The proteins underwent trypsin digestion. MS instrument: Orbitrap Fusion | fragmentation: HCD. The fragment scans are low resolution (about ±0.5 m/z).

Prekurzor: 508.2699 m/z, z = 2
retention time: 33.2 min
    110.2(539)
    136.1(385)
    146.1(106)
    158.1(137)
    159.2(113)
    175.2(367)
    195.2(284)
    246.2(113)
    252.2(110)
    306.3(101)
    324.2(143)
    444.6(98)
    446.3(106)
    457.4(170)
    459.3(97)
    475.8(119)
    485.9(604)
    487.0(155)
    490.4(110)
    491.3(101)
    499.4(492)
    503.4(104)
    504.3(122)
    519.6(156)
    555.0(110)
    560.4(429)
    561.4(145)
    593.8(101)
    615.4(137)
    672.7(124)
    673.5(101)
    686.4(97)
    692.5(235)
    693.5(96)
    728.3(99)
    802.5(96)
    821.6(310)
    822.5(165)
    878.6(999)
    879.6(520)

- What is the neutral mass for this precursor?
  It comes to 1014.525 Da, via (m/z − 1.00728) × 2.

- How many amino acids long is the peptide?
  8 residues.

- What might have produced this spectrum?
  HGEYLQIR
Match confidence: 99%

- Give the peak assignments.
  136.1: Imm-Y; 158.1: y1-NH3; 175.2: y1; 195.2: b2; 306.3: b3-H2O; 324.2: b3; 499.4: precursor-H2O++; 692.5: y5; 693.5: y5 M+1; 728.3: b6; 821.6: y6; 822.5: y6 M+1; 878.6: y7; 879.6: y7 M+1

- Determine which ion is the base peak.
  At m/z 878.6 the ion is y7, which denotes the last 7 residues (GEYLQIR), charge 1+.

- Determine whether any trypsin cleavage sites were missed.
  There are none.

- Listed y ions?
  y1, y5, y6 and y7.